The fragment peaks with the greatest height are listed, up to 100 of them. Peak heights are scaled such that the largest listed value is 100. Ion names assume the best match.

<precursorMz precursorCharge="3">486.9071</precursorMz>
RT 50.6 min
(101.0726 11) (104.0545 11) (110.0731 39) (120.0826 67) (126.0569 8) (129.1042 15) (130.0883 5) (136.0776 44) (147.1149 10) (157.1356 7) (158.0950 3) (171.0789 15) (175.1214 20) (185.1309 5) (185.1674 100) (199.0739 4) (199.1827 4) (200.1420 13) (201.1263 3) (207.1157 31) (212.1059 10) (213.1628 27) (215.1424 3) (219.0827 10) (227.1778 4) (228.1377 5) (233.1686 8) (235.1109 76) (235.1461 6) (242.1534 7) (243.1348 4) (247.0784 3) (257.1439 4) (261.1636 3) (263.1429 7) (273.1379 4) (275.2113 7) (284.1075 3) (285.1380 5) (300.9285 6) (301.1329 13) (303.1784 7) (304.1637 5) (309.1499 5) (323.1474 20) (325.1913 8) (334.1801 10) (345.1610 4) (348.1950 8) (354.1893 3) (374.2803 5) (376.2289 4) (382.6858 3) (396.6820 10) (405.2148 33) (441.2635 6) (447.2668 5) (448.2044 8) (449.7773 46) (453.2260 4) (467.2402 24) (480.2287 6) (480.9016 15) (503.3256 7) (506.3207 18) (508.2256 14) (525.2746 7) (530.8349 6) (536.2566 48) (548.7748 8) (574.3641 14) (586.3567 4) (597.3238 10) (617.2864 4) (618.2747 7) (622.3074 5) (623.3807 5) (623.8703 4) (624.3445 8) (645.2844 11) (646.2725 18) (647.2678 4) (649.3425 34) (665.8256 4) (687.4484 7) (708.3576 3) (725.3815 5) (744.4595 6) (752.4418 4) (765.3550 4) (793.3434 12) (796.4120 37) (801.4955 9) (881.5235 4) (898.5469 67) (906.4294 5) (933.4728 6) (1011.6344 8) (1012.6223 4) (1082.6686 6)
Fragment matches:
101.0726 a1
104.0545 imm. M
110.0731 imm. H
120.0826 imm. F
136.0776 imm. Y
158.0950 y1-NH3
175.1214 y1
199.0739 b2-NH3
304.1637 y2
323.1474 b5-H2O++
345.1610 b3-H2O
396.6820 b6-H2O++
405.2148 y3
448.2044 FYH internal
453.2260 b7-H2O++
467.2402 y7++
480.9016 precursor-H2O+++
508.2256 b4-H2O
536.2566 y4
548.7748 y8++
622.3074 y9++
645.2844 b5-H2O
646.2725 b5-NH3
649.3425 y5
665.8256 y10++
793.3434 b6-NH3
796.4120 y6
906.4294 b7-NH3
933.4728 y7
First choice: QSFYHFLMTER, probability 99%
PTMs: none; Explained intensity: 40%; Protein: UPF0346 protein RAK27_17825 (RAK27_17825, A0AAW9JY04); Position in protein: 3-13; Neutral mass: 1457.699 Da

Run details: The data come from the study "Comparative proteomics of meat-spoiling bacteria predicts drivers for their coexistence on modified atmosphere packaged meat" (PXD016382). Recorded for this sample: material: bacterial cells; medium: meat simulation medium; time: exponential growth phase. The peptides result from digestion with trypsin. Fragmentation: HCD; instrument: Q Exactive HF-X.